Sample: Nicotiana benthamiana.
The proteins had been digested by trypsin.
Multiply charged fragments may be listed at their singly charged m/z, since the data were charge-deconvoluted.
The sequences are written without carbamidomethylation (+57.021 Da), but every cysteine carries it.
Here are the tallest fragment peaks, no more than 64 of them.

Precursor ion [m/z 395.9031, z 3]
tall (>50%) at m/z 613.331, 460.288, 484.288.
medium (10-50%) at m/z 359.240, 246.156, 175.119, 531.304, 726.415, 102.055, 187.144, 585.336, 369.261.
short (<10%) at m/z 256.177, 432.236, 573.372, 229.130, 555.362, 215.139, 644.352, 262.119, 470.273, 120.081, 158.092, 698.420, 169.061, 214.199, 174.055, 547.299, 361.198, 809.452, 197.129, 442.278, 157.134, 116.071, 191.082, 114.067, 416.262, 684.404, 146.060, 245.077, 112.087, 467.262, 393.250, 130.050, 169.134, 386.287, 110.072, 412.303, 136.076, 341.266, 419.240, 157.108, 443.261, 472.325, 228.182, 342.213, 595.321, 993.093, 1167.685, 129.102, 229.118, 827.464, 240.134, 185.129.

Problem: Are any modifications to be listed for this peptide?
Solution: None.

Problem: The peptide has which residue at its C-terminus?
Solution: That is arginine (R).

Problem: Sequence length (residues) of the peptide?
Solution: It has 10 residues.

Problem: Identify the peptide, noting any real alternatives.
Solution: RVLDELTLAR - almost certain, 99%

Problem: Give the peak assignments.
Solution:
175.119: y1
246.156: y2
359.240: y3
460.288: y4
573.372: y5
256.177: b2
369.261: b3
484.288: b4
613.331: b5
726.415: b6
827.464: b7
157.108: y1-H2O
158.092: y1-NH3
229.130: y2-NH3
342.213: y3-NH3
442.278: y4-H2O
443.261: y4-NH3
555.362: y5-H2O
684.404: y6-H2O
120.081: b2-NH3(2+)
467.262: b4-NH3
595.321: b5-H2O
809.452: b7-H2O
228.182: a2
341.266: a3
585.336: a5
698.420: a6
157.134: LA-CO internal
185.129: LA internal
187.144: LT-CO internal
197.129: LT-H2O internal
215.139: LT internal
229.118: LD internal
245.077: DE internal
102.055: immonium E
112.087: immonium R-NH3

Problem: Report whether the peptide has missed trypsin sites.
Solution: Yes; the enzyme missed 1, after R1.

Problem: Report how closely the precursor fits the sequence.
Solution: Referenced to the computed m/z of 395.9032, the error is -0.2 ppm.

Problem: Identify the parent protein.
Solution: Keratin, type I cytoskeletal 14 (KRT14, P02533, Homo sapiens), residues 223 to 232; number of other genes with the same peptide: 2.